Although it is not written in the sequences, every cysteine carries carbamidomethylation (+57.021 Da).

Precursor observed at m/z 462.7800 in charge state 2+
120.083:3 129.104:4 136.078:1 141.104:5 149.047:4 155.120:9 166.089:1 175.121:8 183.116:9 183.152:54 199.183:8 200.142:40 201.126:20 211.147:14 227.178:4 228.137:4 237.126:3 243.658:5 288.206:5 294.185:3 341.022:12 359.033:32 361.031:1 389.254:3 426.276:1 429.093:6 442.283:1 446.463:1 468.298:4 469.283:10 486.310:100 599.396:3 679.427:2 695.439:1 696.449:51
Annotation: 175.121 = y1; 288.206 = y2; 389.254 = y3; 486.310 = y4; 243.658 = y4(2+); 599.396 = y5; 696.449 = y6; 468.298 = y4-18; 469.283 = y4-17; 679.427 = y6-17; 201.126 = a2; 183.152 = internal IP-28; 211.147 = internal IP
Rank 1: N(+0.98)IPIPTLR - 75%; NIPIPTLR as its M+1 isotope - 25%
The 1 Da shift has two readings: isotope or deamidation.
From protein: Tropomodulin-2 (TMOD2, Q9NZR1) | Residues: 209-216 | Neutral mass: 923.545 Da

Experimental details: Organism of origin: Homo sapiens. Proteins were cut into peptides with trypsin. Ion dissociation was performed by HCD.